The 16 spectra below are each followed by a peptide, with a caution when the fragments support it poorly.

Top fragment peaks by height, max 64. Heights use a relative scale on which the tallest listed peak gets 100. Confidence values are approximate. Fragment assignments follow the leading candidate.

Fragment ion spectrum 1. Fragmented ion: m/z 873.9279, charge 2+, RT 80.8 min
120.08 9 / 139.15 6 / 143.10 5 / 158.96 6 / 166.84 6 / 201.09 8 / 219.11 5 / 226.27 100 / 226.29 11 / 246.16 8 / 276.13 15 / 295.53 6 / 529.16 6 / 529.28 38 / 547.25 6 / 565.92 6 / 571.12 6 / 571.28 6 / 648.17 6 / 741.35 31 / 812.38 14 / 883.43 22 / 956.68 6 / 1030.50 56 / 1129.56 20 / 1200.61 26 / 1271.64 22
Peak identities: 120.08 [Imm-F], 201.09 [b2], 219.11 [internal AF], 246.16 [y2], 276.13 [internal FQ], 529.28 [y5], 547.25 [b5], 741.35 [y7], 812.38 [y8], 883.43 [y9], 1030.50 [y10], 1129.56 [y11], 1200.61 [y12], 1271.64 [y13]
Putative peptide: EAFQAAVFAAPDGPEAR - 99%
Formula: C78H115N21O25

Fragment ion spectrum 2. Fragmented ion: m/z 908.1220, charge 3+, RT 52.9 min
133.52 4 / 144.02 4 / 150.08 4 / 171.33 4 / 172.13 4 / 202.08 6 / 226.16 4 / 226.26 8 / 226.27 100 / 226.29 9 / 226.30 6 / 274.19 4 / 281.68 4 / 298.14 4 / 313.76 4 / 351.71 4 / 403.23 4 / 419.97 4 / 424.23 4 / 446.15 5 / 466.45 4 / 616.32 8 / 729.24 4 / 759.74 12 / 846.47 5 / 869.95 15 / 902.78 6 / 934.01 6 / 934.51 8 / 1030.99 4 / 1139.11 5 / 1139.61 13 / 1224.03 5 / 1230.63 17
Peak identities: 202.08 [b2], 274.19 [y2], 298.14 [internal PEA], 403.23 [y3], 446.15 [b4], 846.47 [y7], 869.95 [y16²⁺], 934.01 [y17²⁺], 934.51 [y17²⁺ isotope], 1139.11 [y21²⁺], 1139.61 [y21²⁺ isotope], 1230.63 [y11]
Putative peptide: SNEDPEALKPDAPKPTADSLKDEVR - 90%
Formula: C115H188N32O44

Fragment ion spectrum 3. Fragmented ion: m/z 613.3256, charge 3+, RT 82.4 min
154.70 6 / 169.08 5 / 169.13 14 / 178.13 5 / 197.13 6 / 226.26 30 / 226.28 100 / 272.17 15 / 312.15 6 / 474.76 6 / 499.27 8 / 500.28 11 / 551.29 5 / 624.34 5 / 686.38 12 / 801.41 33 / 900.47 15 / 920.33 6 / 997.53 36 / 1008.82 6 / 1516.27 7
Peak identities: 272.17 [y2], 312.15 [internal PVD], 499.27 [y9²⁺], 500.28 [y4], 686.38 [y6], 801.41 [y7], 900.47 [y8], 997.53 [y9]
Putative peptide: QTLDVANVPVDSVVEPR - 90%
Formula: C79H132N22O28

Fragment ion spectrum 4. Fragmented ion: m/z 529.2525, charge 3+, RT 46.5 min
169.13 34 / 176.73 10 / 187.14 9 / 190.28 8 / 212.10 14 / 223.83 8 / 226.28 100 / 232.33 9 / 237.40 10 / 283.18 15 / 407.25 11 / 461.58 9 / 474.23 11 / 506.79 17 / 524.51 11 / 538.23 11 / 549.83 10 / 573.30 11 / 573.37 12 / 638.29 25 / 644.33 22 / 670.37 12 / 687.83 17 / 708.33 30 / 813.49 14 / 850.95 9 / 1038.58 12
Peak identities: 212.10 [b3], 474.23 [y4-CH4SO], 538.23 [y4], 573.30 [y5-CH4SO], 638.29 [y11²⁺], 644.33 [y6-CH4SO], 687.83 [y12²⁺], 708.33 [y6]
Putative peptide: GGPVLADHMAVESM(+15.99)R - 90%
Formula: C65H108N20O22S2

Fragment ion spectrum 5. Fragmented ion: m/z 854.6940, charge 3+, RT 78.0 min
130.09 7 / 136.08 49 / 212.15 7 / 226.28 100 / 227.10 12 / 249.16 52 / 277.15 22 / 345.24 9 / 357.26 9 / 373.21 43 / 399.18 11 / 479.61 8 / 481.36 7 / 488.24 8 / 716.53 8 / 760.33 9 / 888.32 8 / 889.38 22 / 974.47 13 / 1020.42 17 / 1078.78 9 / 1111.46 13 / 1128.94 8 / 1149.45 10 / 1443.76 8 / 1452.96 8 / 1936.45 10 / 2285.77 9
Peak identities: 130.09 [y1-NH3], 136.08 [Imm-Y], 227.10 [internal EP], 249.16 [a2], 277.15 [b2], 373.21 [y3], 399.18 [internal FGGH], 760.33 [y6], 889.38 [y7], 974.47 [b9], 1020.42 [y8], 1149.45 [y9]
Putative peptide: YIFGGHVAEYM(+15.99)EEMEEEEPEK - 90%
Formula: C112H160N24O41S2

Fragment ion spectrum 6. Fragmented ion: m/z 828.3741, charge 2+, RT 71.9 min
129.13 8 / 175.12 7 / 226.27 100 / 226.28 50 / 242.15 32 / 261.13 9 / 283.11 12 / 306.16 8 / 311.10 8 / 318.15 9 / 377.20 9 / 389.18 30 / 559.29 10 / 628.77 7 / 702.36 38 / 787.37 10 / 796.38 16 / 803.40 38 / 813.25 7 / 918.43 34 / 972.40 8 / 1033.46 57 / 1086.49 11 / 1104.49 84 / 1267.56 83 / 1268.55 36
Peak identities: 175.12 [y1], 242.15 [b3], 261.13 [internal LM(+15.99)], 283.11 [internal M(+15.99)Y-CO], 306.16 [y2], 311.10 [internal M(+15.99)Y], 318.15 [internal GLM(+15.99)], 377.20 [y3], 389.18 [b4], 559.29 [b6-CH4SO], 702.36 [y6], 796.38 [parent-CH4SO²⁺], 803.40 [y7], 918.43 [y8], 1033.46 [y9], 1086.49 [y10-H2O], 1104.49 [y10], 1267.56 [y11]
Putative peptide: AGLM(+15.99)YADDTPVEAMR - 99%
Formula: C69H110N18O25S2

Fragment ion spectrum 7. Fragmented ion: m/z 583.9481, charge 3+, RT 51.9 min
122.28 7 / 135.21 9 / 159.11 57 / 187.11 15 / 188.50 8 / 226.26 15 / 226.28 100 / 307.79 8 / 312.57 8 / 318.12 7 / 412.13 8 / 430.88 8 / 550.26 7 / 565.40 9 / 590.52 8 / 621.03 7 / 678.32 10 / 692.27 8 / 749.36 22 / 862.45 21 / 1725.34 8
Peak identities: 159.11 [a2], 187.11 [b2], 550.26 [y6], 678.32 [y7], 692.27 [b7], 749.36 [y8], 862.45 [y9]
Putative peptide: SVSTSDDPVLAQM(+15.99)AAGGK - 90%
Formula: C71H120N20O29S

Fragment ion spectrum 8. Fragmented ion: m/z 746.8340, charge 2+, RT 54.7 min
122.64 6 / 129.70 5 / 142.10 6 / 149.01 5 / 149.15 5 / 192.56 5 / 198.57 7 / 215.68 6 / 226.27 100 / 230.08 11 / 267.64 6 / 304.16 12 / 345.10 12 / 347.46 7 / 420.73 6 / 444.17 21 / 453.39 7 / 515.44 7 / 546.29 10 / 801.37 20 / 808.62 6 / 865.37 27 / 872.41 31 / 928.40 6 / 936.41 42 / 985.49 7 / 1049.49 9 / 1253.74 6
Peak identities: 304.16 [y2], 345.10 [internal DND], 444.17 [b4], 546.29 [y4], 801.37 [y7-CH4SO], 865.37 [y7], 872.41 [y8-CH4SO], 936.41 [y8], 985.49 [y9-CH4SO], 1049.49 [y9]
Putative peptide: VDNDIAGM(+15.99)DLEER - 90%
Formula: C59H97N17O26S

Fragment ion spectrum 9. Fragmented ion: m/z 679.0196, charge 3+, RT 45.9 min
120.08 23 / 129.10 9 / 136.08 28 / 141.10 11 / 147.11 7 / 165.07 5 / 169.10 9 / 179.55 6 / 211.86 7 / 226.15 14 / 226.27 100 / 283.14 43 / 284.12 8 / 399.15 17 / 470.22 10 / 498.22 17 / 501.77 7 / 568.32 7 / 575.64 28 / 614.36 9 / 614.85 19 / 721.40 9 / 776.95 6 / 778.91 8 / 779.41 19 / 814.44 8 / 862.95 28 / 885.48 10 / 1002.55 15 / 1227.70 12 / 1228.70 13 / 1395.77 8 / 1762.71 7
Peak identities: 120.08 [Imm-F], 129.10 [y1-H2O], 136.08 [Imm-Y], 147.11 [y1], 283.14 [a2], 284.12 [internal PAD], 399.15 [internal PADD], 498.22 [internal PADDV], 501.77 [y9²⁺], 568.32 [y5], 575.64 [y16³⁺], 614.36 [y11²⁺], 721.40 [y13²⁺], 778.91 [y14²⁺], 814.44 [y15²⁺], 862.95 [y16²⁺], 1002.55 [y9], 1227.70 [y11], 1228.70 [y11 isotope]
Putative peptide: FYPADDVPKPLSHNAVHK - 90%
Formula: C94H139N25O26

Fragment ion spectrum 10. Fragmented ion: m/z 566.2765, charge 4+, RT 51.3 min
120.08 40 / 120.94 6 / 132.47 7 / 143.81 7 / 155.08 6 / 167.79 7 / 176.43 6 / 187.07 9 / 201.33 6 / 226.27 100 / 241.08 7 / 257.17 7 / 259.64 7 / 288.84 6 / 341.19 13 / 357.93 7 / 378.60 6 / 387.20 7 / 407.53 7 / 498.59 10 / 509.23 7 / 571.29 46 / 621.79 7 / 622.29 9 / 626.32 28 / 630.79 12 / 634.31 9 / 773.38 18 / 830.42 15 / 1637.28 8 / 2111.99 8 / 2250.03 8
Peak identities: 120.08 [Imm-F], 341.19 [y3], 387.20 [b7²⁺], 509.23 [b9²⁺], 621.79 [b12-H2O²⁺], 622.29 [b12-NH3²⁺], 626.32 [y6], 630.79 [b12²⁺], 773.38 [b7], 830.42 [y8]
Putative peptide: MPYAGRPPM(+15.99)AATATGFGEVHGK - 45% or M(+15.99)PYAGRPPMAATATGFGEVHGK - 45%
The site of the modification is ambiguous.

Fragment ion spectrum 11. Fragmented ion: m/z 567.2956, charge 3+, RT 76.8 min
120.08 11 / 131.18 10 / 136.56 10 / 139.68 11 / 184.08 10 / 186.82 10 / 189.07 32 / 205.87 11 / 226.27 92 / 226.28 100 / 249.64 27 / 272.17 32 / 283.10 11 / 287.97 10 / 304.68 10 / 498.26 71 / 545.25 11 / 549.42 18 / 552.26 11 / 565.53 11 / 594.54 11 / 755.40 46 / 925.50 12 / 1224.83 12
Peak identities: 189.07 [b2], 249.64 [y4²⁺], 272.17 [y2], 498.26 [y4], 545.25 [internal PSTTSA], 755.40 [y7], 925.50 [y9]
Putative peptide: GMLPSTTSAVGSLPEPR - 90%
Formula: C72H122N20O25S

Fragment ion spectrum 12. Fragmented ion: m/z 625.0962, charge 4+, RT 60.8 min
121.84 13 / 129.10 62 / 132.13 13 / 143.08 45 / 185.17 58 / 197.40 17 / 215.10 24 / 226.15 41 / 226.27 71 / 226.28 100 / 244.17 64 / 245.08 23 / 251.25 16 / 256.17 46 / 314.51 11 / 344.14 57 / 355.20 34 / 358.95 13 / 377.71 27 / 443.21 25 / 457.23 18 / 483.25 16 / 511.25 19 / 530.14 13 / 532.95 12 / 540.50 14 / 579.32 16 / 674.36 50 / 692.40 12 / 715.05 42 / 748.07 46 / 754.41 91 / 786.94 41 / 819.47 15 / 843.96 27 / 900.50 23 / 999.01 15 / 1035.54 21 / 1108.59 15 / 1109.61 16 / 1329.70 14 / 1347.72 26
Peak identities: 129.10 [y1-H2O], 143.08 [b2], 215.10 [internal VD], 226.15 [y2-H2O], 244.17 [y2], 245.08 [internal DE], 256.17 [b3], 344.14 [internal VDE], 355.20 [y3-H2O], 377.71 [y8²⁺], 443.21 [internal VDEV], 457.23 [internal IVDE], 511.25 [internal PAAAAE], 674.36 [y14²⁺], 715.05 [y21³⁺], 748.07 [y22³⁺], 754.41 [y8], 786.94 [y16²⁺], 843.96 [y17²⁺], 900.50 [y18²⁺], 1108.59 [y11], 1329.70 [y14-H2O], 1347.72 [y14]
Putative peptide: AAIVDEVLNPKPAAPEKPAAAAEPK - 90%
Formula: C112H185N29O35

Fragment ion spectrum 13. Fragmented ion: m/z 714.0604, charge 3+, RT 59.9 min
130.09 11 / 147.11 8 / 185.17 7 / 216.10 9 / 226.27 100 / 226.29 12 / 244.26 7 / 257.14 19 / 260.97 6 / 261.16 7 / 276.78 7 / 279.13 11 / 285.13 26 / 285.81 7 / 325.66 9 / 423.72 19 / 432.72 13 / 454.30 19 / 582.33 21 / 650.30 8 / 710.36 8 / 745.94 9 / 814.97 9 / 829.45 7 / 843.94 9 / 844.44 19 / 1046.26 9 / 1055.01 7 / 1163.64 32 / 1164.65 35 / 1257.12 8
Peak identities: 130.09 [y1-NH3], 147.11 [y1], 257.14 [a2], 261.16 [internal FI], 285.13 [b2], 325.66 [b5²⁺], 423.72 [b7-H2O²⁺], 432.72 [b7²⁺], 454.30 [y4], 582.33 [y11²⁺], 650.30 [b5], 745.94 [y14²⁺], 843.94 [b15²⁺], 1163.64 [y11], 1164.65 [y11 isotope]
Putative peptide: HFIDHLTIPSSRPGQPPLK - 90%
Formula: C98H154N28O26

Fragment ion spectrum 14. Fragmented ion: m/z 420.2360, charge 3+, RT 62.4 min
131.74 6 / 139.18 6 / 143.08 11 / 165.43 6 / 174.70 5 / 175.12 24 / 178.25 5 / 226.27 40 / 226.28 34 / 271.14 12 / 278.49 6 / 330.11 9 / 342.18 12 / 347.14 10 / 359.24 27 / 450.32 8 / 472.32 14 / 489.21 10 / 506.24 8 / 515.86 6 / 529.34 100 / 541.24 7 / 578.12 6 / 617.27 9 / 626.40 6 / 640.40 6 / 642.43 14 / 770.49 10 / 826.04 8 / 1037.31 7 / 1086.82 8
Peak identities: 143.08 [b2], 175.12 [y1], 271.14 [b3], 342.18 [b4], 347.14 [internal QAM(+15.99)], 359.24 [y3], 472.32 [y4], 489.21 [b5], 529.34 [y5], 617.27 [b6], 642.43 [y6], 770.49 [y7]
Putative peptide: AAQAM(+15.99)QLGLALR - 99%
Formula: C53H95N17O16S

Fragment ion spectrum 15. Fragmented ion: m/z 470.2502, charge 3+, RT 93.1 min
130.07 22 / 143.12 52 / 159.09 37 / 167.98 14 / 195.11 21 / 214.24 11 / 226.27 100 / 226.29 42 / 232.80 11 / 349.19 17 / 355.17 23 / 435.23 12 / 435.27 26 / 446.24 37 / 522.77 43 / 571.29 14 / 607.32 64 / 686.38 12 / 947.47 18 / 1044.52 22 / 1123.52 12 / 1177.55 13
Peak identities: 143.12 [a2], 159.09 [Imm-W], 195.11 [internal PP], 435.27 [y3], 446.24 [internal PPPPG], 522.77 [y9²⁺], 571.29 [y10²⁺], 607.32 [y5], 947.47 [y8], 1044.52 [y9]
Putative peptide: AVPPPPGWGDFLR - 90%
Formula: C68H97N17O16

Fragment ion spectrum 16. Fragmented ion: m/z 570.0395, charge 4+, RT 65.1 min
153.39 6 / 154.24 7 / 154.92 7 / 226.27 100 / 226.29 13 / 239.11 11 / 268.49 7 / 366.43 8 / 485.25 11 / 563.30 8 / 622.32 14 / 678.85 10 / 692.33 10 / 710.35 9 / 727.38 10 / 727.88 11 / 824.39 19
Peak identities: 239.11 [b2], 485.25 [y13³⁺], 563.30 [b6-H2O], 622.32 [y11²⁺], 678.85 [y12²⁺], 692.33 [b7-H2O], 710.35 [b7], 727.38 [y13²⁺], 727.88 [y13²⁺ isotope], 824.39 [b8]
Putative peptide: THGALTENPLANQDYHALGVR - 90%
Formula: C98H153N31O32

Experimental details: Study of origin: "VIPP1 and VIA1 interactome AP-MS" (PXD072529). The study's record names Synechocystis sp. PCC 6803 and Chlamydomonas reinhardtii. Digest: trypsin. Ion dissociation was performed by HCD.